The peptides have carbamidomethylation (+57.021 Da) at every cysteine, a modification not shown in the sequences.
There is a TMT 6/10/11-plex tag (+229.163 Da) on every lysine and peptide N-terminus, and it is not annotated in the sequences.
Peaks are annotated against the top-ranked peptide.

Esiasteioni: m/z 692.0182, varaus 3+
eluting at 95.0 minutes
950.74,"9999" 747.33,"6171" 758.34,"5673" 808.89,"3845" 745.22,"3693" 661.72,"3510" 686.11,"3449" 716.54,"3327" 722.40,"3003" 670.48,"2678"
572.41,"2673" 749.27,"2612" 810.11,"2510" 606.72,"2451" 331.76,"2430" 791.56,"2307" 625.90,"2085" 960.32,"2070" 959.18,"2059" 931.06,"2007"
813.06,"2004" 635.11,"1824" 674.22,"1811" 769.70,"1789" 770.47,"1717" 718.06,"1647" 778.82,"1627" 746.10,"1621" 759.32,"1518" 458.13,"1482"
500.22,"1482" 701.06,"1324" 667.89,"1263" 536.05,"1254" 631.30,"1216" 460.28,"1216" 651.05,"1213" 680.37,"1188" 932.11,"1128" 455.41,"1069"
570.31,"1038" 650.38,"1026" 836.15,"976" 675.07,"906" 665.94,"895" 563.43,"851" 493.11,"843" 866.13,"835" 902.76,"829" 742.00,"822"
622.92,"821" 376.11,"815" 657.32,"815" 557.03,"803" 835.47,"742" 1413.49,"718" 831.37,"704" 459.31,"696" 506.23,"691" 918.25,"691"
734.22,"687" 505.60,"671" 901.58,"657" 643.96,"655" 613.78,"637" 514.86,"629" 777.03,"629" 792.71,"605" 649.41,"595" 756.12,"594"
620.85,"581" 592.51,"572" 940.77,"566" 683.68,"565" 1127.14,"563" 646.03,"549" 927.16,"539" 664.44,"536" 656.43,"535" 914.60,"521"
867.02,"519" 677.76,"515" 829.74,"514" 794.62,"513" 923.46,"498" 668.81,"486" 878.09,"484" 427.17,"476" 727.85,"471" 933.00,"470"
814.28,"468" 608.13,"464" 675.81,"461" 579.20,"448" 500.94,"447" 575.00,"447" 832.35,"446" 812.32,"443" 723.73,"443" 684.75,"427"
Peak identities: 331.76: y5^2, 572.41: y10^2, 701.06: y12^2 +AW, 808.89: y14^2 +SE, 866.13: y15^2 +D, 458.13: b2 +LD, 674.22: b4 +SE, 745.22: b5 +A, 649.41: b10^2, 950.74: b15^2, 686.11: precursor-H2O^3, 675.07: b4+i, 746.10: b5+i
Call: LDSEAWPGVLDSERDR
Estimated probability: 0.99
Other possibilities: none in contention
Modified residues: only the fixed ones
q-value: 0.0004
Source protein: Protein KIBRA (Wwc1, Q5SXA9)
Residues: 325-340
Taxon: Mus musculus
Observed mass: 2073.033 Da
Residues the ladder does not order: S3-E4, P7-L10, S12-D15

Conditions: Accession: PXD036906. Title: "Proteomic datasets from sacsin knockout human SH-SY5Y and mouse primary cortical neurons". Origin (species): Mus musculus. Digestion of the proteins employed trypsin. Fragmentation used: CID. Low-resolution MS/MS; allow 0.5 m/z on fragment masses.